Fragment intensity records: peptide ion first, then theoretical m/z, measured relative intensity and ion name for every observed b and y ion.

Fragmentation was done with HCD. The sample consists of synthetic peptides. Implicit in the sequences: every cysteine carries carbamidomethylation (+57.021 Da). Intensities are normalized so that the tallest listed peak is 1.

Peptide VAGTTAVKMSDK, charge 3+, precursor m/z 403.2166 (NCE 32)
147.1128 -> 0.86 <y1+> | 171.1128 -> 0.61 <b2+> | 228.1343 -> 0.03 <b3+> | 262.1397 -> 0.30 <y2+> | 304.6573 -> 0.05 <y5++> | 349.1718 -> 0.61 <y3+>
354.1915 -> 0.11 <y6++> | 389.7100 -> 0.25 <y7++> | 430.2390 -> 0.29 <b9++> | 440.2339 -> 0.73 <y8++> | 473.7549 -> 0.04 <b10++> | 480.2122 -> 1.00 <y4+>
490.7577 -> 0.28 <y9++> | 501.2667 -> 0.22 <b6+> | 519.2684 -> 0.56 <y10++> | 554.7870 -> 0.34 <y11++> | 608.3073 -> 0.99 <y5+> | 707.3756 -> 0.86 <y6+>
778.4128 -> 0.92 <y7+> | 879.4604 -> 0.57 <y8+> | 980.5081 -> 0.07 <y9+> | 1037.5295 -> 0.05 <y10+>

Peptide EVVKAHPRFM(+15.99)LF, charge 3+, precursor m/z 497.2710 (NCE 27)
166.0863 -> 1.00 <y1+> | 229.1183 -> 0.11 <b2+> | 279.1703 -> 0.17 <y2+> | 413.7177 -> 0.04 <y6++> | 581.8131 -> 0.11 <y9++> | 606.3214 -> 0.18 <b10++>
631.3474 -> 0.30 <y10++> | 662.8633 -> 0.24 <b11++> | 664.3777 -> 0.11 <b6+> | 680.8815 -> 0.05 <y11++> | 826.4280 -> 0.16 <y6+>

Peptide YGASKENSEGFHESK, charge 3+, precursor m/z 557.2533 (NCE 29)
147.1128 -> 0.12 <y1+> | 221.0921 -> 0.22 <b2+> | 234.1448 -> 0.14 <y2+> | 250.6268 -> 0.05 <y4++> | 292.1292 -> 0.06 <b3+> | 352.6718 -> 0.11 <y6++>
363.1874 -> 0.04 <y3+> | 483.7118 -> 0.05 <b9++> | 500.2463 -> 0.12 <y4+> | 582.2518 -> 0.05 <y10++> | 646.2993 -> 0.11 <y11++> | 654.2862 -> 0.07 <b12++>
689.8153 -> 0.20 <y12++> | 704.3362 -> 0.26 <y6+> | 718.8075 -> 0.13 <b13++> | 725.3339 -> 0.45 <y13++> | 750.3417 -> 0.05 <b7+> | 753.8446 -> 1.00 <y14++>

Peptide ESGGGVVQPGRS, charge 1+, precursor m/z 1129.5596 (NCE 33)
262.1510 -> 0.06 <y2+> | 331.1248 -> 0.03 <b4+> | 388.1463 -> 0.23 <b5+> | 416.2252 -> 0.92 <y4+> | 487.2147 -> 0.68 <b6+> | 544.2838 -> 0.21 <y5+>
586.2831 -> 0.43 <b7+> | 643.3522 -> 0.15 <y6+> | 714.3417 -> 0.48 <b8+> | 742.4206 -> 0.06 <y7+> | 799.4421 -> 0.08 <y8+> | 856.4636 -> 0.10 <y9+>
913.4850 -> 0.20 <y10+> | 1000.5170 -> 1.00 <y11+> | 1024.5171 -> 0.85 <b11+>

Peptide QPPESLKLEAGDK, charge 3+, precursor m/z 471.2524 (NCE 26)
147.1128 -> 0.07 <y1+> | 226.1186 -> 0.02 <b2+> | 262.1397 -> 0.01 <y2+> | 316.6661 -> 0.02 <y6++> | 319.1612 -> 0.01 <y3+> | 380.7136 -> 0.05 <y7++>
390.1983 -> 0.10 <y4+> | 437.2556 -> 0.03 <y8++> | 447.2582 -> 0.01 <b8++> | 480.7717 -> 0.15 <y9++> | 519.2409 -> 0.08 <y5+> | 545.2930 -> 0.11 <y10++>
575.8088 -> 0.09 <b11++> | 593.8193 -> 1.00 <y11++> | 632.3250 -> 0.13 <y6+> | 633.3223 -> 0.06 <b12++> | 642.3457 -> 0.03 <y12++> | 760.4199 -> 0.04 <y7+>
960.5360 -> 0.03 <y9+>

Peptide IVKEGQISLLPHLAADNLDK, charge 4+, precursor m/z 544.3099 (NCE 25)
147.1128 -> 0.06 <y1+> | 213.1598 -> 0.20 <b2+> | 262.1397 -> 0.02 <y2+> | 328.1923 -> 0.10 <b6++> | 375.2238 -> 0.01 <y3+> | 384.7343 -> 0.07 <b7++>
428.2504 -> 0.08 <b8++> | 439.2626 -> 0.03 <b12+++> | 469.5928 -> 0.05 <y13+++> | 476.9573 -> 0.03 <b13+++> | 489.2667 -> 0.04 <y4+> | 498.7591 -> 0.08 <y9++>
507.2875 -> 0.08 <y14+++> | 547.2855 -> 0.52 <y10++> | 603.8275 -> 0.20 <y11++> | 654.6934 -> 1.00 <y18+++> | 655.3774 -> 0.80 <b6+> | 660.3695 -> 0.30 <y12++>
675.3308 -> 0.06 <y6+> | 687.7161 -> 0.82 <y19+++> | 703.8856 -> 0.79 <y13++> | 746.3679 -> 0.11 <y7+> | 760.4276 -> 0.18 <y14++> | 768.4614 -> 0.05 <b7+>
852.9676 -> 0.03 <y16++> | 855.4935 -> 0.02 <b8+> | 859.4520 -> 0.05 <y8+> | 900.5043 -> 0.02 <b17++> | 917.4889 -> 0.04 <y17++> | 996.5109 -> 0.01 <y9+>
1093.5636 -> 0.07 <y10+>

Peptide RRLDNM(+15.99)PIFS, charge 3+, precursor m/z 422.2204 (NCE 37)
106.0499 -> 0.30 <y1+> | 253.1183 -> 0.06 <y2+> | 271.1639 -> 0.35 <b4++> | 328.1854 -> 1.00 <b5++> | 401.7031 -> 0.48 <b6++> | 450.2294 -> 0.08 <b7++>
506.7715 -> 0.03 <b8++> | 541.3205 -> 0.05 <b4+> | 655.3634 -> 0.02 <b5+>

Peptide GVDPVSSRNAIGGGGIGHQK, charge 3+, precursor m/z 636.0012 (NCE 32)
147.1128 -> 0.05 <y1+> | 157.0972 -> 0.27 <b2+> | 272.1241 -> 0.19 <b3+> | 275.1714 -> 0.05 <y2+> | 320.1823 -> 0.01 <y6++> | 348.6930 -> 0.03 <y7++>
369.1768 -> 0.03 <b4+> | 377.2037 -> 0.04 <y8++> | 405.7145 -> 0.12 <y9++> | 412.2303 -> 0.04 <y3+> | 462.2565 -> 0.04 <y10++> | 468.2453 -> 0.02 <b5+>
469.2518 -> 0.13 <y4+> | 492.2489 -> 0.05 <b10++> | 548.7909 -> 0.02 <b11++> | 582.3358 -> 0.02 <y5+> | 632.8471 -> 0.02 <y13++> | 639.3573 -> 0.04 <y6+>
676.3631 -> 0.11 <y14++> | 696.3787 -> 0.06 <y7+> | 719.8791 -> 0.62 <y15++> | 753.4002 -> 0.11 <y8+> | 769.4133 -> 0.26 <y16++> | 810.4217 -> 0.65 <y9+>
817.9397 -> 1.00 <y17++> | 875.4532 -> 0.41 <y18++> | 880.4454 -> 0.02 <b19++> | 923.5057 -> 0.06 <y10+> | 983.4905 -> 0.08 <b10+> | 1096.5746 -> 0.02 <b11+>

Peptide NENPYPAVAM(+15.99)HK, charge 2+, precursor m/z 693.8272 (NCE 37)
147.1128 -> 0.09 <y1+> | 244.0928 -> 1.00 <b2+> | 284.1717 -> 0.35 <y2+> | 358.1357 -> 0.47 <b3+> | 385.2049 -> 0.17 <y7++> | 431.2071 -> 0.17 <y3+>
455.1885 -> 0.10 <b4+> | 502.2442 -> 0.22 <y4+> | 515.2629 -> 0.03 <y9++> | 572.2844 -> 0.03 <y10++> | 601.3126 -> 0.16 <y5+> | 672.3497 -> 0.13 <y6+>
769.4025 -> 0.97 <y7+> | 932.4658 -> 0.10 <y8+> | 1029.5186 -> 0.23 <y9+> | 1143.5615 -> 0.03 <y10+>

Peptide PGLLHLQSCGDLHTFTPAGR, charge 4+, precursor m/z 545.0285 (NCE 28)
155.0815 -> 0.16 <b2+> | 175.1190 -> 0.08 <y1+> | 259.6579 -> 0.11 <b5++> | 268.1656 -> 0.13 <b3+> | 375.2007 -> 0.08 <y7++> | 380.2292 -> 0.23 <b7++>
381.2496 -> 0.06 <b4+> | 400.2303 -> 0.38 <y4+> | 423.7452 -> 0.07 <b8++> | 443.7301 -> 0.19 <y8++> | 476.9066 -> 0.35 <b13+++> | 500.2722 -> 0.72 <y9++>
501.2780 -> 0.45 <y5+> | 510.5892 -> 0.36 <b14+++> | 518.3085 -> 0.30 <b5+> | 553.9351 -> 0.24 <y15+++> | 586.2964 -> 0.13 <y11++> | 589.7848 -> 1.00 <b11++>
599.6214 -> 0.15 <y16+++> | 631.3926 -> 0.11 <b6+> | 637.3161 -> 0.13 <y17+++> | 646.3268 -> 0.13 <b12++> | 648.3464 -> 0.44 <y6+> | 666.3117 -> 0.12 <y12++>
675.0108 -> 0.14 <y18+++> | 694.0179 -> 0.79 <y19+++> | 709.8277 -> 0.42 <y13++> | 714.8563 -> 0.10 <b13++> | 749.3940 -> 0.54 <y7+> | 765.3801 -> 0.09 <b14++>
773.8570 -> 0.11 <y14++> | 830.3990 -> 0.12 <y15++>

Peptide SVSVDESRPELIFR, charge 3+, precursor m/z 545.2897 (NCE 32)
175.1190 -> 0.04 <y1+> | 187.1077 -> 0.17 <b2+> | 274.1397 -> 0.03 <b3+> | 322.1874 -> 0.01 <y2+> | 339.2027 -> 0.01 <y5++> | 387.7291 -> 0.01 <y6++>
435.2714 -> 0.01 <y3+> | 465.7796 -> 0.01 <y7++> | 509.2956 -> 0.09 <y8++> | 548.3555 -> 0.02 <y4+> | 573.8170 -> 0.10 <y9++> | 631.3304 -> 0.23 <y10++>
677.3981 -> 0.01 <y5+> | 680.8646 -> 0.10 <y11++> | 724.3806 -> 1.00 <y12++> | 730.3750 -> 0.01 <b13++> | 773.9149 -> 0.01 <y13++> | 774.4509 -> 0.04 <y6+>